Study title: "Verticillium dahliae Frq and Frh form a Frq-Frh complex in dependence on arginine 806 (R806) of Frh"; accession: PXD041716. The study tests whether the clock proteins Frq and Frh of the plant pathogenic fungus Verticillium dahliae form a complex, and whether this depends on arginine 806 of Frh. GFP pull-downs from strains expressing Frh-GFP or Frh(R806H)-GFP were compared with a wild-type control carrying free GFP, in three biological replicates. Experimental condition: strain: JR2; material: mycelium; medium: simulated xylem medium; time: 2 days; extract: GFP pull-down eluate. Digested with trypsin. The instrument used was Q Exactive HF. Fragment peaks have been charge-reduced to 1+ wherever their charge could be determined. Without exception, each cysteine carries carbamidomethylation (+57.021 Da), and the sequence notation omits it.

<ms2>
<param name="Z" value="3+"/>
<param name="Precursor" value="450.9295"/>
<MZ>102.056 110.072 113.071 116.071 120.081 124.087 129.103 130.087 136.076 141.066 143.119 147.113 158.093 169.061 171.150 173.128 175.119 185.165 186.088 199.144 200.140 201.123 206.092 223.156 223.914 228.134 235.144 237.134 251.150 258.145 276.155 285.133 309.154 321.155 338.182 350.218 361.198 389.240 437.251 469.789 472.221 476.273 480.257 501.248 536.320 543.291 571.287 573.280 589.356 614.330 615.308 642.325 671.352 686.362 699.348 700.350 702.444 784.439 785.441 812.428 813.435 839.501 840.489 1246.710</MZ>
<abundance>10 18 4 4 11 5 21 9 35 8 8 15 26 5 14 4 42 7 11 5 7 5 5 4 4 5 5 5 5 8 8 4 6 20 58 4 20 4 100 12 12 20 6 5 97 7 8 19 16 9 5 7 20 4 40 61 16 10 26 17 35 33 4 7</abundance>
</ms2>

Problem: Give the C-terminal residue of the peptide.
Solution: Residue: lysine (K).

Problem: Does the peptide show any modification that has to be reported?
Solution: No.

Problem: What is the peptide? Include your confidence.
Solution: NANLVHIISLEK
Est. probability: 0.99

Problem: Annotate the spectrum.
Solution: y7 = 839.501; a2 = 158.093; y1-H2O = 129.103; y4 = 476.273; Imm-H = 110.072; y5 = 589.356; y6 = 702.444; y1 = 147.113; y8++ = 469.789; b2 = 186.088; Imm-E = 102.056; y1-NH3 = 130.087; y2-H2O = 258.145; y2 = 276.155; b2-NH3 = 169.061; y3 = 389.240

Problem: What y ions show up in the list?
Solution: y1, y2, y3, y4, y5, y6, y7 and y8.